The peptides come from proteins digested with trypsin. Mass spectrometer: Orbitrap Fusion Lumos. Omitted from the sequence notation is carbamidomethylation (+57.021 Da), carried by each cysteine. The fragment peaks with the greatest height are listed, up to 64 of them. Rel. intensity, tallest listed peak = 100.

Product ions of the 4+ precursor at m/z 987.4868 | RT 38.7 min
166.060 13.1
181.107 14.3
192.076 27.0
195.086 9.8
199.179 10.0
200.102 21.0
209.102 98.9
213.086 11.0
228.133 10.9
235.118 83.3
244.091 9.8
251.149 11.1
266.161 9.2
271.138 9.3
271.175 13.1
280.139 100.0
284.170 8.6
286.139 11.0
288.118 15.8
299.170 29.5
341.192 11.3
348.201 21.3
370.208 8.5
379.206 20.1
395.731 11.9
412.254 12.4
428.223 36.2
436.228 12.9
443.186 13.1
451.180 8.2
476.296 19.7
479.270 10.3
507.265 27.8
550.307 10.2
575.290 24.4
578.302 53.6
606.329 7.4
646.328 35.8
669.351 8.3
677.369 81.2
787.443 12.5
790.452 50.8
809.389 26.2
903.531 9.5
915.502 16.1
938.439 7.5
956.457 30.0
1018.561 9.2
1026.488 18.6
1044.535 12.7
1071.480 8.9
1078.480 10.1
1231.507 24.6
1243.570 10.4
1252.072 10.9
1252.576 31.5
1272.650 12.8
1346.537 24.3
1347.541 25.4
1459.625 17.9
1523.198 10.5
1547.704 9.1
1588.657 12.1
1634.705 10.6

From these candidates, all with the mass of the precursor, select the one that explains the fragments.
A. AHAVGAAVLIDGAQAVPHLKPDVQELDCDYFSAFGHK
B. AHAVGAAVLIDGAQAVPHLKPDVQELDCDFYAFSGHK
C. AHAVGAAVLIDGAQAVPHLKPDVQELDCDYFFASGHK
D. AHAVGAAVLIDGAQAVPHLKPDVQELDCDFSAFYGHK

Choice B, AHAVGAAVLIDGAQAVPHLKPDVQELDCDFYAFSGHK.

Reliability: secure
Peak identities:
- a2, 181.107
- GH internal, 195.086
- AQ internal, 200.102
- b2, 209.102
- PD internal, 213.086
- VQ internal, 228.133
- PH internal, 235.118
- DGA internal, 244.091
- HL internal, 251.149
- y2-H2O, 266.161
- AQA internal, 271.138
- b3, 280.139
- y2, 284.170
- IDG internal, 286.139
- QAV internal, 299.170
- y3, 341.192
- PHL internal, 348.201
- AQAV internal, 370.208
- b4, 379.206
- b9 2+, 395.731
- y4, 428.223
- b5, 436.228
- PHLK internal, 476.296
- a6, 479.270
- b6, 507.265
- a7, 550.307
- y5, 575.290
- b7, 578.302
- y6, 646.328
- b8, 677.369
- b9, 790.452
- y7, 809.389
- b10, 903.531
- y8-H2O, 938.439
- y8, 956.457
- b11, 1018.561
- y9, 1071.480
- y18 2+, 1078.480
- y10, 1231.507
- y21-NH3 2+, 1243.570
- y21 2+, 1252.072
- y21 2+ M+1, 1252.576
- y11, 1346.537
- y11 M+1, 1347.541
- y12, 1459.625
- y13, 1588.657